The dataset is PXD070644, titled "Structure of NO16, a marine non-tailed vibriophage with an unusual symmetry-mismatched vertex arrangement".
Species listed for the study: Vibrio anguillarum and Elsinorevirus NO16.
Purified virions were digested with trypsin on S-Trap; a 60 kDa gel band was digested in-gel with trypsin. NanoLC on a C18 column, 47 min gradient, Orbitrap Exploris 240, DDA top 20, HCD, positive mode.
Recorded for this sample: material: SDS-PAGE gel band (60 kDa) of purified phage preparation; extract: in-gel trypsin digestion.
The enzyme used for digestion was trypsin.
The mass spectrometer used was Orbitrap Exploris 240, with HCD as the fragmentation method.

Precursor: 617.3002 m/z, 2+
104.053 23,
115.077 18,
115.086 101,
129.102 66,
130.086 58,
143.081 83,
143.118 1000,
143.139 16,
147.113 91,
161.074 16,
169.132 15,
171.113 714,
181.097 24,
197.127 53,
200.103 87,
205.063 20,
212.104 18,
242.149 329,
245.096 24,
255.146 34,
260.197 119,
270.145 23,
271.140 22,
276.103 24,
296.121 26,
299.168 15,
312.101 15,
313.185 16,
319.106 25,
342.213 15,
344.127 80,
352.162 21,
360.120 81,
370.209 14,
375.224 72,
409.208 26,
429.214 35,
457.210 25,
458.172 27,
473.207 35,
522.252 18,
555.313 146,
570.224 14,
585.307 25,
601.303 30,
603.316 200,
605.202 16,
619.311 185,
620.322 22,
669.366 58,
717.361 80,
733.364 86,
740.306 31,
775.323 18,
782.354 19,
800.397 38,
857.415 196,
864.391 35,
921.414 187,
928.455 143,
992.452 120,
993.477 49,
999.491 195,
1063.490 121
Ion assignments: 147.113 [y1 +K]; 260.197 [y2 +L]; 375.224 [y3 +D]; 603.316 [y5 +PM]; 717.361 [y6 +N]; 864.391 [y7 +M[Oxidation]]; 921.414 [y8 +G]; 992.452 [y9 +A]; 1063.490 [y10 +A]; 171.113 [b2 +AV]; 242.149 [b3 +A]; 313.185 [b4 +A]; 370.209 [b5 +G]; 129.102 [y1-H2O]; 130.086 [y1-NH3]; 585.307 [y5-H2O]; 800.397 [y7-CH4SO]; 857.415 [y8-CH4SO]; 928.455 [y9-CH4SO]; 999.491 [y10-CH4SO]; 143.118 [a2]; 342.213 [a5]; 115.086 [int. AA-CO]; 143.081 [int. AA]; 200.103 [int. AAG]; 205.063 [int. GM[Oxidation]]; 212.104 [int. NP]; 276.103 [int. AGM[Oxidation]]; 319.106 [int. GM[Oxidation]N]; 344.127 [int. PMD]; 457.210 [int. PMDL]; 458.172 [int. NPMD]; 104.053 [M immonium]
Best candidate: AVAAGM[Oxidation]NPMDLK
Certainty: 0.60
Other possibilities: AVAAGMNPM[Oxidation]DLK (0.40)
The fragments leave the site open.